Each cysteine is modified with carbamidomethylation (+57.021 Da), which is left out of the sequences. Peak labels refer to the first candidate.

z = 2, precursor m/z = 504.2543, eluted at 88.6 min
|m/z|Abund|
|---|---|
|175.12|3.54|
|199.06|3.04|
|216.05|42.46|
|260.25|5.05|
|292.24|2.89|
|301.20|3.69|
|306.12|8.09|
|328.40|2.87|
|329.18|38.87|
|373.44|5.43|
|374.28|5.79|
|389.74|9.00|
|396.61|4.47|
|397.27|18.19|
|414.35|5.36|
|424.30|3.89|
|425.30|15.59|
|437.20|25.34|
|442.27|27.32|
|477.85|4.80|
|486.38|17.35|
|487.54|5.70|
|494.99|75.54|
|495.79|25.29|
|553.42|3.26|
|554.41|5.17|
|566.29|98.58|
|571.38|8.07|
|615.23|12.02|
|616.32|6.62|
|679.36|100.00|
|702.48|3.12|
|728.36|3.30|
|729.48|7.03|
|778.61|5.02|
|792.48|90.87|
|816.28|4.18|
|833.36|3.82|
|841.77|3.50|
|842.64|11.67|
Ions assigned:
y1 175.12
b2-NH3 199.06
b2 216.05
a3 301.20
y2 306.12
b3 329.18
a4 414.35
b4-H2O 424.30
b4-NH3 425.30
y3 437.20
b4 442.27
precursor-H2O++ 494.99
b5-H2O 553.42
b5-NH3 554.41
y4 566.29
b5 571.38
y5 679.36
b6 702.48
y6 792.48
b7-NH3 816.28
b7 833.36
Best hit: TNLLEMMR
Match confidence: 99%
Elemental formula: C41H74N12O13S2 | Calculated monoisotopic mass: 1006.4940 Da | Explained intensity: 79% | Protein: Isochorismatase (dhbB, P45743) | Neutral mass: 1006.494 Da | Stretches of unproven order: T1-N2

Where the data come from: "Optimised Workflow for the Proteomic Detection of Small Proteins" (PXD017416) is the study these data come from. The sample analysed here came from Bacillus subtilis subsp. subtilis str. 168. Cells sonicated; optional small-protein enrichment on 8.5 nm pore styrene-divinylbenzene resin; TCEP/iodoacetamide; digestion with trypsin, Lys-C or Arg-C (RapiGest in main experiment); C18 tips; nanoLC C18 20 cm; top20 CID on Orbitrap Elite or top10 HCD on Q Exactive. The proteins were cleaved with trypsin. The spectra were recorded with CID fragmentation. Expect fragment mass errors of up to 0.5 m/z.